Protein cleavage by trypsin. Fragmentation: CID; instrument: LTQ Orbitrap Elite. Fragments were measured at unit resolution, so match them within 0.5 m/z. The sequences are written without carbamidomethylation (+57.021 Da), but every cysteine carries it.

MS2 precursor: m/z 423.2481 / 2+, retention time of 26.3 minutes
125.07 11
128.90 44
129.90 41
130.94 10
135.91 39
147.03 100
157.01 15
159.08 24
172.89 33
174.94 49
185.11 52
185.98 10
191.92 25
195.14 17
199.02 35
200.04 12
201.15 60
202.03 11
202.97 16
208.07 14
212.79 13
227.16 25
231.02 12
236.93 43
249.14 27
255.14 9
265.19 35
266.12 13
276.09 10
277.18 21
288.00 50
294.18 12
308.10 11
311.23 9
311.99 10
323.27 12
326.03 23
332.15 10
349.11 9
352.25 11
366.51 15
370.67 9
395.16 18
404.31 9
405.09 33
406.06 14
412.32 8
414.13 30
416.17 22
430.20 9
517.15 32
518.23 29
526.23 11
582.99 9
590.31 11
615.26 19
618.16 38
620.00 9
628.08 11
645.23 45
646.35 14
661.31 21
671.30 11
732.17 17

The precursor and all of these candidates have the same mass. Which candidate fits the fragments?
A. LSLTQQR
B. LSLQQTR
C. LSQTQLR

C; LSQTQLR.

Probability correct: 99%
Peaks accounted for: [(174.94, "y1"), (288.00, "y2"), (416.17, "y3"), (517.15, "y4"), (645.23, "y5"), (323.27, "y5²⁺"), (732.17, "y6"), (671.30, "b6"), (157.01, "y1-H2O"), (311.99, "b3-NH3"), (172.89, "a2"), (414.13, "precursor-H2O²⁺"), (646.35, "y5 iso1")]